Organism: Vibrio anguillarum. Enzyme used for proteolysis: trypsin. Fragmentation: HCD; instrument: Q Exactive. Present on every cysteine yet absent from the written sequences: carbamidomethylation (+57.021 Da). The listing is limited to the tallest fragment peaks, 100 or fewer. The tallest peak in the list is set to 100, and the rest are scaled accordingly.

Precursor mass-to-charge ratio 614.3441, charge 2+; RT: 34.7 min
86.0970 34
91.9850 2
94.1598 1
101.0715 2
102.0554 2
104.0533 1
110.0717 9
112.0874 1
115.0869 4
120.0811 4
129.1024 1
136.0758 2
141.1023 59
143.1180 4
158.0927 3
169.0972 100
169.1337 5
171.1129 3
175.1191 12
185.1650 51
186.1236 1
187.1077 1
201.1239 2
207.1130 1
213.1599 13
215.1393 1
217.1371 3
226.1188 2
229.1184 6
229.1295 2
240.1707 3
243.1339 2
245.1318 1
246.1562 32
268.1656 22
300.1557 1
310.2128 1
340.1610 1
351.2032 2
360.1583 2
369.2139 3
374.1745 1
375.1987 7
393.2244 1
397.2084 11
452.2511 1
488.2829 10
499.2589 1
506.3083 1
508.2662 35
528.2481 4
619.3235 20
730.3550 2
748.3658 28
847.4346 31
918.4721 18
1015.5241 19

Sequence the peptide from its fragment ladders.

The precursor m/z of 614.3441 at charge 2+ translates to a neutral mass of 1226.674 Da.

y ladder, read from the C-terminal end, beginning with water plus a proton (19.018):
y1 175.1191: +156.1013 = R
y2 246.1562: +71.0371 = A
y3 375.1987: +129.0425 = E
y4 488.2829: +113.0842 = L/I
y5 619.3235: +131.0406 = M
y6 748.3658: +129.0423 = E
y7 847.4346: +99.0688 = V
y8 918.4721: +71.0375 = A
y9 1015.5241: +97.0520 = P
Beyond the last y ion, up to the whole peptide (MH+): 212.16 = possibly L/I + V

b series, reading in from the N-terminus, initial value a proton (1.007):
b2 213.1599: +212.1526 = possibly L/I + V
b3 310.2128: +97.0529 = P

The steps fix (212.1526 Da)PAVEMLEAR, where a mass stands for residues that they leave open. I and L are not distinguished.

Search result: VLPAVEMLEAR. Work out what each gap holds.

212.1526 Da is VL, whose residues add up to 212.152.
Total: 1226.669 Da calculated, 1226.674 Da from the precursor.

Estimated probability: 99%
What each peak is:
- y1, 175.1191
- y2, 246.1562
- y3, 375.1987
- y4, 488.2829
- y5, 619.3235
- y6, 748.3658
- y7, 847.4346
- y8, 918.4721
- y9, 1015.5241
- y9²⁺, 508.2662
- b2, 213.1599
- b3, 310.2128
- y1-NH3, 158.0927
- y2-NH3, 229.1295
- y6-H2O, 730.3550
- y9-H2O²⁺, 499.2589
- a2, 185.1650
- internal-PA-CO, 141.1023
- internal-AV-CO, 143.1180
- internal-PA, 169.0972
- internal-AV, 171.1129
- internal-VE-CO, 201.1239
- internal-LE-CO, 215.1393
- internal-ML-CO, 217.1371
- internal-VE, 229.1184
- internal-LE, 243.1339
- internal-ML, 245.1318
- internal-PAV, 268.1656
- internal-AVE, 300.1557
- internal-VEM, 360.1583
- internal-EML, 374.1745
- internal-PAVE, 397.2084
- internal-PAVEM, 528.2481
- imm L/I, 86.0970
- imm E, 102.0554
- imm M, 104.0533
- imm R-NH3, 112.0874